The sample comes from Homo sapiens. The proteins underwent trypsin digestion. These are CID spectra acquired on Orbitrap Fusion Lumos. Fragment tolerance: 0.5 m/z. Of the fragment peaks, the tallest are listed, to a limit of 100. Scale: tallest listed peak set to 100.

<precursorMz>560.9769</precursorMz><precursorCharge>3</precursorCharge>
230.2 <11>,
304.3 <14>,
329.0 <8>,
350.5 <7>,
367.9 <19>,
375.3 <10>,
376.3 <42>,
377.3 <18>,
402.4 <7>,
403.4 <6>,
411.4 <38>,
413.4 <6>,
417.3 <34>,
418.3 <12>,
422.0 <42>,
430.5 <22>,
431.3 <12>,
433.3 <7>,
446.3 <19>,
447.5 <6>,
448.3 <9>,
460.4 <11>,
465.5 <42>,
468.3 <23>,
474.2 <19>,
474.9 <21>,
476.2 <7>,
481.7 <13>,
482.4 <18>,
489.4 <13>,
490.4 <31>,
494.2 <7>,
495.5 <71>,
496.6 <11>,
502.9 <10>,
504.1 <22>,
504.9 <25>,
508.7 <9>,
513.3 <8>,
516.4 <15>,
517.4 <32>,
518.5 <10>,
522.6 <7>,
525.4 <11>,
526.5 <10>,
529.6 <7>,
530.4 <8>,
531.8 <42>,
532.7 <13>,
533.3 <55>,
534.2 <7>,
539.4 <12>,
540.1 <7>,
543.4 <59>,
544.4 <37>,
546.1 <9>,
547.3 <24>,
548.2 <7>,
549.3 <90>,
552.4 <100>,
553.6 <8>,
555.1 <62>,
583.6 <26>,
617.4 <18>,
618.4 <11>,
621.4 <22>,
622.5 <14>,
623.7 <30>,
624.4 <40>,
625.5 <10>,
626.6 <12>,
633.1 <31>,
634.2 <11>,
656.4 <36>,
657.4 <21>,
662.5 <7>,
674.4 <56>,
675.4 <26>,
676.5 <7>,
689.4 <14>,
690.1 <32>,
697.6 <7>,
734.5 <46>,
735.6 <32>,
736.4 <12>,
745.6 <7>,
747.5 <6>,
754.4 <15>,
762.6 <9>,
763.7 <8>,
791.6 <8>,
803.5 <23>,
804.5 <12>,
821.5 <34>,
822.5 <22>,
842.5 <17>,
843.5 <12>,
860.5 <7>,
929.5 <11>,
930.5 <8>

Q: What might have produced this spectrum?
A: {"[TMT6plex]-DLYLSWGTVLER": "very high, 99%"}

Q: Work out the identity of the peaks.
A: {"b6-H2O 2+": 495.5, "precursor-H2O 3+": 555.1, "y6": 674.4, "b4": 734.5, "y3": 417.3, "b5": 821.5, "b9 2+": 633.1, "b8 2+": 583.6, "y6 iso1": 675.4, "b5-H2O": 803.5, "b5 iso1": 822.5, "b3": 621.4, "y8 2+": 474.2, "y5": 617.4, "y4": 516.4, "y2": 304.3, "b10 2+": 689.4, "y3 iso1": 418.3, "b5-H2O iso1": 804.5, "y7": 860.5}